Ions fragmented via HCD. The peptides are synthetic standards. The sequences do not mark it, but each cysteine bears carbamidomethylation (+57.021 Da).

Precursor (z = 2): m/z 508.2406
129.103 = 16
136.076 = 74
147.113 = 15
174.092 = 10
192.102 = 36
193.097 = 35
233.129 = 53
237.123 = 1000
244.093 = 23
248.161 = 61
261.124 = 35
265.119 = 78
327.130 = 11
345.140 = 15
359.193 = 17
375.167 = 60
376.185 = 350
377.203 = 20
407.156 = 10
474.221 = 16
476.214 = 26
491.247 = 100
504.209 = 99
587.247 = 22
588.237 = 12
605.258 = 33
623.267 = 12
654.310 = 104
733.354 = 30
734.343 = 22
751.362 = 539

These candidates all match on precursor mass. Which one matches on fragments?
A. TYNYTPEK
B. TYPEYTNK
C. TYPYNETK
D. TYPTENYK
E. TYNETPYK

Option: C; peptide: TYPYNETK.

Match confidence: 0.99
Annotated peaks: a2 237.123 | y6 751.362 | y6^2+ 376.185 | y5 654.310 | y4 491.247 | int PYNE 504.209 | b2 265.119 | Imm-Y 136.076 | y2 248.161 | int PYN 375.167 | int YP-CO 233.129 | int YP 261.124 | int PYNET 605.258 | y6-H2O 733.354 | int NE 244.093 | y6-NH3 734.343 | y3 377.203 | y3-H2O 359.193 | y4-NH3 474.221 | y1-H2O 129.103 | int NET 345.140 | y1 147.113 | int NET-H2O 327.130 | int YNE 407.156